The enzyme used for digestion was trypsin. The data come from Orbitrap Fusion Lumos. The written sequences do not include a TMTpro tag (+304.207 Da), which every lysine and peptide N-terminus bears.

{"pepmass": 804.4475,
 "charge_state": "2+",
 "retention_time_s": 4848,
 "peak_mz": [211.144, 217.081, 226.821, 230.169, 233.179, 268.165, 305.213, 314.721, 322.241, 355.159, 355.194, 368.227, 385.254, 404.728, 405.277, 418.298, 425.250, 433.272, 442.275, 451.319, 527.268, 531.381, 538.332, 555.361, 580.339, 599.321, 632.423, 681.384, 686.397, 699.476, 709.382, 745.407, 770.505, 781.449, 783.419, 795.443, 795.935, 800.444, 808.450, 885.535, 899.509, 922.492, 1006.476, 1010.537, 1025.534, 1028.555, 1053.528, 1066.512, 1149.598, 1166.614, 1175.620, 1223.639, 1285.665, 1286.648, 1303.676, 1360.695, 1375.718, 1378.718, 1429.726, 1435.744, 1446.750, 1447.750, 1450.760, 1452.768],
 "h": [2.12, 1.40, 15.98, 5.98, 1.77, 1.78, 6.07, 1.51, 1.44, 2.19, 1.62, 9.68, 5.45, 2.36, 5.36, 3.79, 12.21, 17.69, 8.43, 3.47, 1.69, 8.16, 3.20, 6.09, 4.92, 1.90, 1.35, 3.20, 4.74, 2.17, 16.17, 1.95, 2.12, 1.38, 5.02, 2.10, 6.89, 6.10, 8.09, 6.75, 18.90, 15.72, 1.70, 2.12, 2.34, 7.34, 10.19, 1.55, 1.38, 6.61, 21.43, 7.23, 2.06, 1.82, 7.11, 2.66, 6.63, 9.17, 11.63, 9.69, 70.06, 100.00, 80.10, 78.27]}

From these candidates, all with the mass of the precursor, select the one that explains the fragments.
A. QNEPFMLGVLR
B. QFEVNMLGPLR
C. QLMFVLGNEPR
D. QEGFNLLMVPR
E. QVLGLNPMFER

B, i.e. QFEVNMLGPLR.

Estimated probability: 0.99
Fragment ions:
- int LGP, 268.17
- cleaved tag, 305.21
- y3-NH3+, 368.23
- y3+, 385.25
- a1+, 405.28
- y4-NH3+, 425.25
- b1+, 433.27
- y4+, 442.28
- y5-NH3+, 538.33
- y5+, 555.36
- b2+, 580.34
- a3+, 681.38
- y6+, 686.40
- b3+, 709.38
- y7-NH3+, 783.42
- prec-H2O++, 795.44
- prec-NH3++, 795.94
- y7+, 800.44
- b4+, 808.45
- y8+, 899.51
- b5+, 922.49
- y9-H2O+, 1010.54
- a6+, 1025.53
- y9+, 1028.56
- b6+, 1053.53
- b7-NH3+, 1149.60
- b7+, 1166.61
- y10+, 1175.62
- b8+, 1223.64